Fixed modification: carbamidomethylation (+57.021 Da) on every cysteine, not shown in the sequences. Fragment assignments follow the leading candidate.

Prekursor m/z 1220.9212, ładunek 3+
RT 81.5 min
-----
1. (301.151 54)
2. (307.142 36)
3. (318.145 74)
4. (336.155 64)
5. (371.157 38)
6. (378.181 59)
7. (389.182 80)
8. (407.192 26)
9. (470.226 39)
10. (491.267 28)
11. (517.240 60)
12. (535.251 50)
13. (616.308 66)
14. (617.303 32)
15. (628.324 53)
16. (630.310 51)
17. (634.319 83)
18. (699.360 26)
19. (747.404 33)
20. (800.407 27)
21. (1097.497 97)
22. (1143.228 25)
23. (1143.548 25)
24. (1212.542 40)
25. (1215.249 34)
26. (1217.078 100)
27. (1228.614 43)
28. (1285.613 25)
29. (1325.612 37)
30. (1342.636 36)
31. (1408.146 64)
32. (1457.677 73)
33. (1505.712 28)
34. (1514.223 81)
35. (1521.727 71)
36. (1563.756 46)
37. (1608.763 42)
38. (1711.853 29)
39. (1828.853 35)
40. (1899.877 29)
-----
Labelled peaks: y2 = 307.142, y3 = 378.181, y4 = 491.267, y5 = 628.324, y6 = 699.360, y7 = 800.407, y9 = 1097.497, y11 = 1325.612, y13 = 1521.727, y14 = 1608.763, y16 = 1828.853, y17 = 1899.877, y22 2+ = 1217.078, y23 2+ = 1285.613, y24 2+ = 1342.636, y25 2+ = 1408.146, y26 2+ = 1457.677, y27 2+ = 1514.223, y28 2+ = 1563.756, b3 = 336.155, b4 = 407.192, b5 = 535.251, b6 = 634.319, b7 = 747.404, b11 = 1228.614, y27-NH3 2+ = 1505.712, b3-H2O = 318.145, b4-H2O = 389.182, b5-H2O = 517.240, b6-H2O = 616.308, precursor-NH3 3+ = 1215.249, internal TAQ = 301.151
Possible sequences:
1. SFTAQVIVMNHPGEIHAGYSPVLDCHTAHIACK (very strong, 99%)
Formula: C160H246N46O47S3
Theoretical neutral mass: 3659.7436 Da
Mass error: -0.5 ppm
Matched intensity: 86%
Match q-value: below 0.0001
Stretches of unproven order: S1-T3, P12-H16, G18-Y19, P21-V22, L23-D24, C25-H26, C32-K33

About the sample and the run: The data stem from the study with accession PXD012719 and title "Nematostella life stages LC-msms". Taxonomy: Nematostella vectensis. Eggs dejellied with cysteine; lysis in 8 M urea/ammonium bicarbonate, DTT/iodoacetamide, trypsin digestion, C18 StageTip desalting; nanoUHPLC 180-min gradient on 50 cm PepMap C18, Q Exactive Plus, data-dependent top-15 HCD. Proteolytic enzyme: trypsin. Fragmentation was done with HCD.